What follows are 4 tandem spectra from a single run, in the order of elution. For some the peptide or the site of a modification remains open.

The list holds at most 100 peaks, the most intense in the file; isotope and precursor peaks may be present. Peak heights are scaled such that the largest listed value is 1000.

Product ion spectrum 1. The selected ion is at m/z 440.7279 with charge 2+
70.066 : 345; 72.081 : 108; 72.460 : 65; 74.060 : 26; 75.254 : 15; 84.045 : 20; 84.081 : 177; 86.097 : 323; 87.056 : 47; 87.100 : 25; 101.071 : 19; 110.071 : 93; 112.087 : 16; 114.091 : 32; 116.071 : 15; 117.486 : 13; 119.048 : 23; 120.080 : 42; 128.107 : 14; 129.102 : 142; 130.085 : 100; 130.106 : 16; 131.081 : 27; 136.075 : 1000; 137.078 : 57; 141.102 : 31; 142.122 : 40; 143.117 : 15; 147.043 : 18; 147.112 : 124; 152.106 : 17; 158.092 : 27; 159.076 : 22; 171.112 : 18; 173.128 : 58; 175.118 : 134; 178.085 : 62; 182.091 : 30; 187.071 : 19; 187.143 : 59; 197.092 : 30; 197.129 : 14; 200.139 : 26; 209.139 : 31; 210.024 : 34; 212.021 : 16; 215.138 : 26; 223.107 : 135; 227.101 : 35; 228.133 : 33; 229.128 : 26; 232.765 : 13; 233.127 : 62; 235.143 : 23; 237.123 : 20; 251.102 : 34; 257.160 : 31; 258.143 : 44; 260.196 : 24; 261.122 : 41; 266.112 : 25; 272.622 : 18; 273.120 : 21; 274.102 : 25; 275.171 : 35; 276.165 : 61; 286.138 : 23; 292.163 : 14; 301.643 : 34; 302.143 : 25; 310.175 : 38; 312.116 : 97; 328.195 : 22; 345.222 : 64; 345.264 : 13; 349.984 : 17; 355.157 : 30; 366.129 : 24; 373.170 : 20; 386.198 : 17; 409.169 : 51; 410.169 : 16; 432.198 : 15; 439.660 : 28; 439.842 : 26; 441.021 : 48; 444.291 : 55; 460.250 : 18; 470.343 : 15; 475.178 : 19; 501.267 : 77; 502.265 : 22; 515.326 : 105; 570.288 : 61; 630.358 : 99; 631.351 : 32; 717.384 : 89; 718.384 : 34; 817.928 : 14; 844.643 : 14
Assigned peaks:
  175.118 y1 +R
  345.222 y3 +VA
  444.291 y4 +V
  515.326 y5 +A
  630.358 y6 +D
  717.384 y7 +S
  251.102 b2 +YS
  366.129 b3 +D
  158.092 y1-17
  229.128 y2-17
  328.195 y3-17
  223.107 a2
  274.102 SDA internal
  286.138 DAV internal
  373.170 SDAV internal
  72.081 immonium V
  112.087 immonium R-17
  136.075 immonium Y
  137.078 immonium Y M+1
  718.384 y7 M+1
Possible sequences:
* YSDAVVAR, 99%
Modifications: none
Chemical formula: C38H61N11O13
Precursor error: -4.3 ppm
Backbone bonds with an ion: 6 of 7
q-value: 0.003
Protein: ATP-citrate lyase, beta subunit (aclB, A0A0K2G827)
Species: Nitrospira moscoviensis
Measured neutral mass: 879.441 Da

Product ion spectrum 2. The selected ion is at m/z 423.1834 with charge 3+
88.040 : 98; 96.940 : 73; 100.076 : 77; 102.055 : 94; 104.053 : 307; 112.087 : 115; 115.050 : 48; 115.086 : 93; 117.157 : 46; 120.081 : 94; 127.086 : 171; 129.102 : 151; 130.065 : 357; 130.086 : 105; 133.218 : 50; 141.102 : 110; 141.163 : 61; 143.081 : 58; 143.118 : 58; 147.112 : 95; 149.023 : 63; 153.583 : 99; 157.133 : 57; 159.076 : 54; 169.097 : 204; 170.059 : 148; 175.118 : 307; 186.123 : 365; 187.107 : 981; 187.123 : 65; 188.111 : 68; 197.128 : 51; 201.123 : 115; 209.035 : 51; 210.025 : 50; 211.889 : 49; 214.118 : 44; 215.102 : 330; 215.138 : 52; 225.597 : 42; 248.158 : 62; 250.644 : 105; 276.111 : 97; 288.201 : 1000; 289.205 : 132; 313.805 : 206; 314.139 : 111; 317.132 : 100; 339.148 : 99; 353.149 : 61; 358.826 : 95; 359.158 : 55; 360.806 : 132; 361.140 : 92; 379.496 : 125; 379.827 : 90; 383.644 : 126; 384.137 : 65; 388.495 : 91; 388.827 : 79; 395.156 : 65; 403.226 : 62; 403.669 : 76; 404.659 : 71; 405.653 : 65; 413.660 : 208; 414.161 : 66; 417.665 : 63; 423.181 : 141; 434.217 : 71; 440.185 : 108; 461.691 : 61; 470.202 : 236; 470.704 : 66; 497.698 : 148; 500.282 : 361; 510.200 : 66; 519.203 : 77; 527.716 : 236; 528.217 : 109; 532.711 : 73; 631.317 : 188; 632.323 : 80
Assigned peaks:
  175.118 y1 +R
  434.217 y3 +MQ
  413.660 y6^2 +PQE(+37.95)
  470.202 y7^2 +L
  313.805 y7^3
  527.716 y8^2 +D
  214.118 b2 +NV
  404.659 y6-18^2
  461.691 y7-17^2
  519.203 y8-17^2
  186.123 a2
  423.181 precursor^3
  88.040 immonium D
  104.053 immonium M
  112.087 immonium R-17
  314.139 y7^3 M+1
  414.161 y6^2 M+1
  470.704 y7^2 M+1
  528.217 y8^2 M+1
Possible sequences:
* NVDLPQEMQR with a calcium ion in place of two protons (+37.947 Da) (unlocalised), 90%
Protein: Protein QmcA (NITMOv2_0375, A0A0K2G754)
Species: Nitrospira moscoviensis
Measured neutral mass: 1266.528 Da

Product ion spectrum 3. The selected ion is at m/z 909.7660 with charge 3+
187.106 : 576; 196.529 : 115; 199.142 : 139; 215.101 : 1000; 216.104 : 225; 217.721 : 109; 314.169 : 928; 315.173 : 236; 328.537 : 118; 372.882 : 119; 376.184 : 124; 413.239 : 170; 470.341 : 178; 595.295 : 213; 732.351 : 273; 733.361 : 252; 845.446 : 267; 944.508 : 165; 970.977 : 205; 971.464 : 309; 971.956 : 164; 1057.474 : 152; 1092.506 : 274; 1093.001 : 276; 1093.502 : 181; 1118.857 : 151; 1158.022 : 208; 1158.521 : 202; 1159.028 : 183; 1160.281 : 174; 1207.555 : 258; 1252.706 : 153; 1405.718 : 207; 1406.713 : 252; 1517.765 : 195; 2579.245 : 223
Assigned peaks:
  595.295 y4
  732.351 y5 +H
  845.446 y6 +L
  944.508 y7 +V
  1517.765 y12
  970.977 y17^2
  1092.506 y20^2 +AGD
  1158.022 y21^2 +M
  1207.555 y22^2 +V
  215.101 b2 +DV
  314.169 b3 +V
  413.239 b4 +V
  187.106 a2
  199.142 VV internal
  216.104 b2 M+1
  315.173 b3 M+1
  733.361 y5 M+1
  1093.001 y20^2 M+1
  1093.502 y20^2 M+2
  1158.521 y21^2 M+1
  1159.028 y21^2 M+2
Possible sequences:
* DVVVMAGDGGTADIGFQQVLHSWFR with a sodium ion in place of a proton (+21.982 Da) (unlocalised), 40%
Measured neutral mass: 2726.276 Da

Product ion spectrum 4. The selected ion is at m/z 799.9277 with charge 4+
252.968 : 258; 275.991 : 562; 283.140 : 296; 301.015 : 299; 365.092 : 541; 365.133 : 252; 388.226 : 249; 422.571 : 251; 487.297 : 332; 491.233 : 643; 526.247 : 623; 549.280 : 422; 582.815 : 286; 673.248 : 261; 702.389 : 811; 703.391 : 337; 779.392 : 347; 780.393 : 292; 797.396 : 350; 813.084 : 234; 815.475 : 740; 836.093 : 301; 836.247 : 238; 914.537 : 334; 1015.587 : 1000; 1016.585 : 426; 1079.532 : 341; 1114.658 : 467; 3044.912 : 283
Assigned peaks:
  388.226 y3 +NVR
  487.297 y4 +V
  702.389 y6 +NT
  815.475 y7 +L
  914.537 y8 +V
  1015.587 y9 +T
  1114.658 y10 +V
  526.247 b5
  797.396 b8 +ASI
  779.392 b8-18
  1079.532 b11-18
  703.391 y6 M+1
  780.393 b8-18 M+1
  1016.585 y9 M+1
Possible sequences:
* APEDLASIAQTISGVAAGAATGGAVTVLNTVNVR as its M+2 isotope, 90%
Modifications: none
Chemical formula: C136H232N40O48
Backbone bonds with an ion: 9 of 33
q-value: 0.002
Protein: Putative general secretion pathway protein D (NITMOv2_4575, A0A0K2GJ26)
Species: Nitrospira moscoviensis
Measured neutral mass: 3195.682 Da (M+2 peak)

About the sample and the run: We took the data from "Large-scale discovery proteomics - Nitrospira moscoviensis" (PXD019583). Sample: Nitrospira moscoviensis. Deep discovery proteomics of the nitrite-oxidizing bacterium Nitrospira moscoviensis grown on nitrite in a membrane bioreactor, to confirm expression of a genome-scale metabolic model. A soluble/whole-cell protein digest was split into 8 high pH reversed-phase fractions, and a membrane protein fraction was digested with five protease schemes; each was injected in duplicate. Recorded for this sample: run type: fraction series; strain: M-1; genome: NZ_CP011801.1; material: cells; medium: NOB mineral salts medium with nitrite; setting: membrane bioreactor, steady state; extract: soluble protein fraction, high pH reversed-phase fractionated; fraction: high pH fraction 2. Digestion protease: trypsin. Spectrometer: Q Exactive.